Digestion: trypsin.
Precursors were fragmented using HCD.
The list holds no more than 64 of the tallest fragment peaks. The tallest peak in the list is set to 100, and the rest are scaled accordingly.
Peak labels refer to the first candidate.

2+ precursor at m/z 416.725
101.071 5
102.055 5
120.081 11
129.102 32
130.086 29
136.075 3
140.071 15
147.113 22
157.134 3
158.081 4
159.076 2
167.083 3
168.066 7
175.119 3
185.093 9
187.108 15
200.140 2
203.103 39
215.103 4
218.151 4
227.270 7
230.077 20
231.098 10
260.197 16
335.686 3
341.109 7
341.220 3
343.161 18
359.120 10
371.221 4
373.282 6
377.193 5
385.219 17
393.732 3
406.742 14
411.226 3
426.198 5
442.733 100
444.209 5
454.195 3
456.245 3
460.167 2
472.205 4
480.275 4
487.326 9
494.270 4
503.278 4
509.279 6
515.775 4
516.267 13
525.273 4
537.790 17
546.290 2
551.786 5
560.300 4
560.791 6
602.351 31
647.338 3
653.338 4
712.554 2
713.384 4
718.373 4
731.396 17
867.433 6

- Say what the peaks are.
  y(1) +K (147.11); y(2) +L (260.20); y(3) +L (373.28); y(4) +N (487.33); y(5) +D (602.35); y(6) +E (731.40); b(2) +TE (231.10); b(4) +DN (460.17); y(1)-H2O (129.10); y(1)-NH3 (130.09); y(6)-H2O (713.38); a(2) (203.10); int(EDN-H2O) (341.11); int(NLL) (341.22); int(DNL) (343.16); int(EDN) (359.12); int(DNLL) (456.25); int(EDNL) (472.21); immonium E (102.06)

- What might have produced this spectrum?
  1. TEDNLLK, 99%

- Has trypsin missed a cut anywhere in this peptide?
  Zero missed sites.

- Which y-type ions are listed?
  y1, y2, y3, y4, y5 and y6.